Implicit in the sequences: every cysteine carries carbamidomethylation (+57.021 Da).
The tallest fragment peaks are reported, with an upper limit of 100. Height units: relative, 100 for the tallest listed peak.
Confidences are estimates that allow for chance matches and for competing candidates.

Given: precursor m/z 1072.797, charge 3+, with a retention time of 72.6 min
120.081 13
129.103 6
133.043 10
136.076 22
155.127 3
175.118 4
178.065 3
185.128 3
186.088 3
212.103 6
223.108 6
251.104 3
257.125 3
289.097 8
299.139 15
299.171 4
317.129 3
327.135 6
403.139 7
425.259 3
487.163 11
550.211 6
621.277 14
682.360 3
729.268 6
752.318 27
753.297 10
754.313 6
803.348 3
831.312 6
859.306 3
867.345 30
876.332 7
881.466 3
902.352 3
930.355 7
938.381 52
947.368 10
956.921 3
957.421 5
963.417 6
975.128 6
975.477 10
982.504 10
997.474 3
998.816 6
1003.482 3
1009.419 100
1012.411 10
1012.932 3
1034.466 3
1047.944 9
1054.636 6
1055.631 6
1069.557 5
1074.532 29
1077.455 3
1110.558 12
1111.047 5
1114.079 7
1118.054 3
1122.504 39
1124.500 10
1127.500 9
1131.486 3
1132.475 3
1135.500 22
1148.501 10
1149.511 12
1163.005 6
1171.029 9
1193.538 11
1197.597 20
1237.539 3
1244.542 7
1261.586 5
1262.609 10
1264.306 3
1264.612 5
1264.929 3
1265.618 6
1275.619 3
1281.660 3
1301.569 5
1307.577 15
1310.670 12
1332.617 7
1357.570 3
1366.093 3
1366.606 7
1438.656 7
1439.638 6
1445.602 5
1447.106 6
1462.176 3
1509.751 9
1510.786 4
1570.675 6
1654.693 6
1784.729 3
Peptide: YYCQNFAPNFKESEMNAIAADMCTNAR
Chance of being right: 0.99
Competing matches: none found
Modifications: only the fixed ones | Molecular formula: C136H202N38O45S4 | Cleavages seen: 16 of 26 | Taxon: Homo sapiens | Neutral mass: 3215.369 Da | Order not fixed by the main ion series: P8-E12, S13-M15, C23-A26
Annotated peaks: 175.12 y1 +R; 621.28 y5; 752.32 y6 +M; 867.35 y7 +D; 938.38 y8 +A; 1009.42 y9 +A; 1122.50 y10 +I; 1193.54 y11 +A; 1307.58 y12 +N; 1654.69 y15 +SEM; 1135.50 y20++; 1171.03 y21++ +A; 1244.54 y22++ +F; 1301.57 y23++ +N; 1445.60 y25++ +CQ; 327.14 b2 +YY; 487.16 b3 +C; 729.27 b5 +QN; 876.33 b6 +F; 947.37 b7 +A; 1012.41 b16++; 1047.94 b17++ +A; 859.31 b6-NH3; 930.36 b7-NH3; 1131.49 b19-NH3++; 299.14 a2; 185.13 internal AI; 186.09 internal NA; 212.10 internal PN; 289.10 internal CQ; 299.17 internal NAI; 317.13 internal MNA; 403.14 internal CQN; 120.08 imm(F); 133.04 imm(C(cam)); 136.08 imm(Y)

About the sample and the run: Taxon: Homo sapiens. Recorded for this sample: extract: whole proteome; method: triplex SILAC (light/medium/heavy), basic reversed-phase fractionation, Q Exactive; silac mix: light DMSO, medium lenalidomide 1 uM, heavy lenalidomide 10 uM; fraction: 11. The peptides result from digestion with trypsin. Fragmented by HCD.